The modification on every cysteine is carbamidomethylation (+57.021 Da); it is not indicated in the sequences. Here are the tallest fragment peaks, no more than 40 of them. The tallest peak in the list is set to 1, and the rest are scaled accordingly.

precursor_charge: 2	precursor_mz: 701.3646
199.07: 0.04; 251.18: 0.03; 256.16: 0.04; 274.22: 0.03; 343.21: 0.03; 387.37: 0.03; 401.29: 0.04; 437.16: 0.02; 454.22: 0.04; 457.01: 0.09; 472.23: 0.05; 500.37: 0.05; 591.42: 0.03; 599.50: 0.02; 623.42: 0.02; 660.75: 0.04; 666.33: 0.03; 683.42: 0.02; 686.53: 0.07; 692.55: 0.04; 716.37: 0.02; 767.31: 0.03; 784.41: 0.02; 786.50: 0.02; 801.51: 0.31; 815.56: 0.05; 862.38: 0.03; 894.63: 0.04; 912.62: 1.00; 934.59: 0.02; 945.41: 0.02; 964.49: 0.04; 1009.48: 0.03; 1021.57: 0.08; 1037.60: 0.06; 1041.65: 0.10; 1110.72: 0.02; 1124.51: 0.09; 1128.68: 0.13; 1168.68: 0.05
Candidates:
1. GSESEPESVLLVR	secure, 99%
Share of listed intensity explained: 60%
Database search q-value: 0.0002
Observed mass: 1400.715 Da
Order not shown by the fragments: G1-E3, L11-R13
Assignments: y8 = 912.62, y10 = 1128.68, y9 = 1041.65, y8^2 = 457.01, y6 = 686.53, b5-H2O = 472.23, y4 = 500.37, y7 = 815.56, b3-H2O = 256.16, precursor-H2O^2 = 692.55, y8-H2O = 894.63, y3 = 387.37, b4-H2O = 343.21, y5 = 599.50, b7 = 716.37

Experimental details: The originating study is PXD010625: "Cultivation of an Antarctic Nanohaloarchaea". The sample: run type: fraction series; organism: Candidatus Nanohaloarchaeum antarcticus with Halorubrum lacusprofundi (enrichment co-culture); material: cells (whole cell protein extract); extract: SDS-PAGE gel slice, in-gel trypsin digest; fraction: gel slice 95-175 kDa. Proteolysis was carried out with trypsin. Note that the instrument was Orbitrap Fusion Lumos. The fragment scans are low resolution (about ±0.5 m/z).